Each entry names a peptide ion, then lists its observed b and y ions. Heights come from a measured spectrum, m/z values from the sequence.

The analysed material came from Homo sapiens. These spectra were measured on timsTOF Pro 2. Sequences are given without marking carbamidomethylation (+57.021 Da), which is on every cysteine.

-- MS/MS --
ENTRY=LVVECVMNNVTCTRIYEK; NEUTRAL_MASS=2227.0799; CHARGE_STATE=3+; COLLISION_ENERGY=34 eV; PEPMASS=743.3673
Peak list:
213.160 | 12 b2
276.155 | 13 y2
312.228 | 17 b3
439.219 | 20 y3
441.271 | 18 b4
485.245 | 12 y7²⁺
535.769 | 17 y8²⁺
552.303 | 16 y4
585.303 | 12 y9²⁺
601.301 | 15 b5
642.324 | 11 y10²⁺
699.346 | 12 y11²⁺
700.370 | 6 b6
708.404 | 9 y5
764.866 | 14 y12²⁺
809.452 | 14 y6
814.400 | 43 y13²⁺
831.410 | 9 b7
894.416 | 80 y14²⁺
895.442 | 11 b15²⁺
958.937 | 51 y15²⁺
969.482 | 7 y7
1008.471 | 100 y16²⁺
1041.495 | 6 b17²⁺
1058.005 | 11 y17²⁺
1059.496 | 9 b9
1070.530 | 7 y8
1169.598 | 12 y9
1283.641 | 5 y10
1397.684 | 3 y11
1528.725 | 1 y12

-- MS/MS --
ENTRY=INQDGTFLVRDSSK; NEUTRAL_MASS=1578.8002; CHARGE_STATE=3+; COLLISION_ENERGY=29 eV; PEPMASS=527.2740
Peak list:
228.134 | 32 b2
321.177 | 43 y3
436.204 | 27 y4
471.220 | 31 b4
526.790 | 12 y9²⁺
528.241 | 60 b5
555.301 | 66 y10²⁺
592.305 | 28 y5
612.815 | 16 y11²⁺
676.844 | 35 y12²⁺
691.373 | 31 y6
717.355 | 45 b13²⁺
733.865 | 100 y13²⁺
776.357 | 37 b7
804.457 | 44 y7
889.441 | 33 b8
951.526 | 26 y8
1052.573 | 34 y9
1109.595 | 29 y10
1224.622 | 21 y11

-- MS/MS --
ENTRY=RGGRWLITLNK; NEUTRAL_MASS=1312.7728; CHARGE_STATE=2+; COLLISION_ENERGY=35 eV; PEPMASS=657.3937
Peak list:
374.240 | 58 y3
427.252 | 18 b4
475.287 | 58 y4
588.372 | 56 y5
613.332 | 74 b5
839.500 | 100 b7
940.548 | 49 b8
1157.679 | 47 y10

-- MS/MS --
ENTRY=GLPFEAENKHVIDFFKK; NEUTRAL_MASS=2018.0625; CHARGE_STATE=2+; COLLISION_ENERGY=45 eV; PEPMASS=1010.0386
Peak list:
569.345 | 100 y4
615.314 | 99 b6
684.372 | 99 y5
744.356 | 96 b7
986.494 | 89 b9

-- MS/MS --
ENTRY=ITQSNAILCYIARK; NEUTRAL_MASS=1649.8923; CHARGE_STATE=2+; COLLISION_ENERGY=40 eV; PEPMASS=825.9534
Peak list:
303.214 | 19 y2
343.198 | 5 b3
374.251 | 67 y3
430.230 | 56 b4
544.273 | 35 b5
615.310 | 100 b6
650.398 | 58 y5
728.394 | 31 b7
810.429 | 31 y6
923.513 | 56 y7
1001.508 | 29 b9
1036.597 | 67 y8
1107.634 | 32 y9
1164.572 | 28 b10
1221.677 | 30 y10
1308.709 | 21 y11
1436.768 | 14 y12
1537.816 | 29 y13